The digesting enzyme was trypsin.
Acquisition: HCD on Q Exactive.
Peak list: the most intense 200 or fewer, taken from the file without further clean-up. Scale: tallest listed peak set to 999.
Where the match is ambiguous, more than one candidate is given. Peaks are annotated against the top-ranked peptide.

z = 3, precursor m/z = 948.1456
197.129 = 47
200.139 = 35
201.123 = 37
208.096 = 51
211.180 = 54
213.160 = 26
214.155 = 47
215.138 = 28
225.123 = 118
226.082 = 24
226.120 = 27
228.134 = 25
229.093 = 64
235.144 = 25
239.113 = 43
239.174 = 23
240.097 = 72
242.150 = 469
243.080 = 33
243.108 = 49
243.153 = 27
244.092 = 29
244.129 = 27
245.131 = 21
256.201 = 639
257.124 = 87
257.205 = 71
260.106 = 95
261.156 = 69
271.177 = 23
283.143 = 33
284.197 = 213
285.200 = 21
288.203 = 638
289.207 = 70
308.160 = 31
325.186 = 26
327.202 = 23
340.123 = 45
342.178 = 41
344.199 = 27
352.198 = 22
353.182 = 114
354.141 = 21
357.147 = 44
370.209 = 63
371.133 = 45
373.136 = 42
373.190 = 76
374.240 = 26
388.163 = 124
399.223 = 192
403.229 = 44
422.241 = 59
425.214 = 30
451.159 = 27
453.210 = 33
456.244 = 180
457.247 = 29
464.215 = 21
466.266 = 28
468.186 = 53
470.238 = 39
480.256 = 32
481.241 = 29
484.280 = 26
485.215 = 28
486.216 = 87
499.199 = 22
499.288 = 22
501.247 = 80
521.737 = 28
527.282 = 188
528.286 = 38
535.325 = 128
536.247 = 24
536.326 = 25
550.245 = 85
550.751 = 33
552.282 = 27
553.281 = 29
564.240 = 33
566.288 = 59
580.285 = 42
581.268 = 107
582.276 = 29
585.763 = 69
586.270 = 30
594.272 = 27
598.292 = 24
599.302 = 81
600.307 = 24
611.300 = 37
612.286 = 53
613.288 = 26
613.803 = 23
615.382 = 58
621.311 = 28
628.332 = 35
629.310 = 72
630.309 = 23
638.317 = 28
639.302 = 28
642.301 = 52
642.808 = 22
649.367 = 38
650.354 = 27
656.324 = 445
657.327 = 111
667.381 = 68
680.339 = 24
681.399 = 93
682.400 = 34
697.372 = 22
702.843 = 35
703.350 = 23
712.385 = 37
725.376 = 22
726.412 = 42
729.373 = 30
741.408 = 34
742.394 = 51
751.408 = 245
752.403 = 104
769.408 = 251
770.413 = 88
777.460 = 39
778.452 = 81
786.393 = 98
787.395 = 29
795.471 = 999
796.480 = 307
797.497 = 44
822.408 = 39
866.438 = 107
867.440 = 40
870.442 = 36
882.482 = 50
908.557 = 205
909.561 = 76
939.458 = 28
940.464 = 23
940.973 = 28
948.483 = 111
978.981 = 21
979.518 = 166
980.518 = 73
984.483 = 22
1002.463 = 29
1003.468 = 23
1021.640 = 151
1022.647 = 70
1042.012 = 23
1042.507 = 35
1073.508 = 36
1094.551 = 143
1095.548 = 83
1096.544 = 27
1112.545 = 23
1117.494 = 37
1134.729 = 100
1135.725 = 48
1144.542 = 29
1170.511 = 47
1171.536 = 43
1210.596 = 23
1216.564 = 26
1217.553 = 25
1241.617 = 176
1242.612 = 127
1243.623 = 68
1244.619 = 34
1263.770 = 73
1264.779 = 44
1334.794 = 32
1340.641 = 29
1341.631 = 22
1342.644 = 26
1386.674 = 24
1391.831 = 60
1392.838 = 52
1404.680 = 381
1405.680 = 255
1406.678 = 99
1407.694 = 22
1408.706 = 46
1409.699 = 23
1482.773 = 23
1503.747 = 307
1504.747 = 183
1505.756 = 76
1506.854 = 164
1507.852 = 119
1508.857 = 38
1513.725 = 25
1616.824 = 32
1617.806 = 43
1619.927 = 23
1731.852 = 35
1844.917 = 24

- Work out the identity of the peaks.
  a2 = 214.155, b2-17 = 225.123, b2 = 242.150, b2 M+1 = 243.153, y2-17 = 271.177, y2 = 288.203, y2 M+1 = 289.207, internal NIV = 327.202, internal NNI = 342.178, internal QQL = 370.209, b3 = 373.190, internal QMQ = 388.163, y3 = 403.229, internal DK(+57.02)Y = 464.215, internal QNNI = 470.238, b4 = 501.247, y4 = 566.288, b5-18 = 611.300, b5-17 = 612.286, b5-17 M+1 = 613.288, y9^2 = 621.311, b5 = 629.310, b5 M+1 = 630.309, y10^2 = 702.843, y10^2 M+1 = 703.350, b6 = 742.394, y5 = 751.408, y6 = 866.438, y6 M+1 = 867.440, b7 = 870.442, y7 = 979.518, y7 M+1 = 980.518, y16-18^2 = 1042.012, y16-17^2 = 1042.507, y8 = 1094.551, y8 M+1 = 1095.548, y8 M+2 = 1096.544, b9 = 1112.545, y9 = 1241.617, y9 M+1 = 1242.612, y9 M+2 = 1243.623, y9 M+3 = 1244.619, y10-18 = 1386.674, y10 = 1404.680, y10 M+1 = 1405.680, y10 M+2 = 1406.678, y11 = 1503.747, y11 M+1 = 1504.747, y11 M+2 = 1505.756, y12 = 1616.824, b14-17 = 1731.852, y14 = 1844.917

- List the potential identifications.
  1. LQMQQLQQNNIVYFDLDK(+57.02)YDIR (fairly confident)

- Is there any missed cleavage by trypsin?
  Zero.